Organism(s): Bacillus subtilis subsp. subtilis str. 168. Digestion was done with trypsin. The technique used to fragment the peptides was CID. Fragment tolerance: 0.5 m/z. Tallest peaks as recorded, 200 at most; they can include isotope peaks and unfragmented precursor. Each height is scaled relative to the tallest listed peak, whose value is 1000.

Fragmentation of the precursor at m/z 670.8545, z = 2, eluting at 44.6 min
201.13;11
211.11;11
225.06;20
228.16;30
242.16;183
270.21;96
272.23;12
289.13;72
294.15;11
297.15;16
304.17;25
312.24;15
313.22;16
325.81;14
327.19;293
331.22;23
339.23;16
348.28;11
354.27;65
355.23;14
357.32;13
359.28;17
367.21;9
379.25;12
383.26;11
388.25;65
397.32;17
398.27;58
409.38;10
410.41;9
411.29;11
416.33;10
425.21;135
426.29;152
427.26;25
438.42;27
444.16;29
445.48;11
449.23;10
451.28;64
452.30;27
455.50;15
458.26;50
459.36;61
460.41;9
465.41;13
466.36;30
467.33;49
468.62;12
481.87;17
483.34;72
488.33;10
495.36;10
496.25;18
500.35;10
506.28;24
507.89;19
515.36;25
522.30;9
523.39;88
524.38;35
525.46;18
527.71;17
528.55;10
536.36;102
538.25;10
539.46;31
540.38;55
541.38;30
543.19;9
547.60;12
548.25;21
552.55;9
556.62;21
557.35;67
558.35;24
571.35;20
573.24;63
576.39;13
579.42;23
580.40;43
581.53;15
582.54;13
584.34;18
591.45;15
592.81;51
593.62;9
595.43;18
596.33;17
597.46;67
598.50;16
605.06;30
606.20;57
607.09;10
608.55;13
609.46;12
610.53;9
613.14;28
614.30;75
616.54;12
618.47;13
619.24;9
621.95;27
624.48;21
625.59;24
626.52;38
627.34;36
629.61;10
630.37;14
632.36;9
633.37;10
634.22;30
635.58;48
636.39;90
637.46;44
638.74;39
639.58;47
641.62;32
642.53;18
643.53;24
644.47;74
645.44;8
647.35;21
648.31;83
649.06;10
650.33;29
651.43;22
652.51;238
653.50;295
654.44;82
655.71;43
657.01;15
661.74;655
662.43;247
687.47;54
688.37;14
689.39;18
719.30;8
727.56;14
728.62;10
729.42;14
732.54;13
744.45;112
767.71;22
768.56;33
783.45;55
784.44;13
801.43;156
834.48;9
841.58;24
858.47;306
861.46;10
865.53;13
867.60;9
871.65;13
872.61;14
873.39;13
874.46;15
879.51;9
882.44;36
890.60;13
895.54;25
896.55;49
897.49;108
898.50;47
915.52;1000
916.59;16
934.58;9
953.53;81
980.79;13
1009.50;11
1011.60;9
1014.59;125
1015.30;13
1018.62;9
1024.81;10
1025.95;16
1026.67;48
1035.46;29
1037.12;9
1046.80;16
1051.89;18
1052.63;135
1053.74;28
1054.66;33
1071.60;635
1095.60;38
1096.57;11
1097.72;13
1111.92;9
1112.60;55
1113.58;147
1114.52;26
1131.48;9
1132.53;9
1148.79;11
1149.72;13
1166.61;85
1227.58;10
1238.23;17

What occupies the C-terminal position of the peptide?
Residue: arginine (R).

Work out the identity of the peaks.
289.13,y2 +NR
388.25,y3 +V
459.36,y4 +A
687.47,y6 +NN
744.45,y7 +G
801.43,y8 +G
858.47,y9 +G
915.52,y10 +G
1014.59,y11 +V
1071.60,y12 +G
536.36,y12 2+
270.21,b2 +[+57.0215]-VI
327.19,b3 +G
426.29,b4 +V
483.34,b5 +G
540.38,b6 +G
597.46,b7 +G
654.44,b8 +G
768.56,b9 +N
882.44,b10 +N
953.53,b11 +A
1052.63,b12 +V
1166.61,b13 +N
783.45,y8-H2O
897.49,y10-H2O
579.42,b7-H2O
636.39,b8-H2O
242.16,a2
398.27,a4
661.74,precursor-H2O 2+
427.26,b4 isotope
460.41,y4 isotope
598.50,b7 isotope
637.46,b8-H2O isotope
688.37,y6 isotope
916.59,y10 isotope
1053.74,b12 isotope

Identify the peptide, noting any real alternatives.
[+57.0215]-VIGVGGGGNNAVNR (high)

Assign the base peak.
The signal at m/z 915.52 corresponds to y10, namely the last 10 residues (GGGGNNAVNR), charge 1+.

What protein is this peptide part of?
Cell division protein FtsZ (ftsZ, P17865), residues 16 to 29.

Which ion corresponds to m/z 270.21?
Identity of m/z 270.21: b2 - the first 2 residues (VI), charge 1+.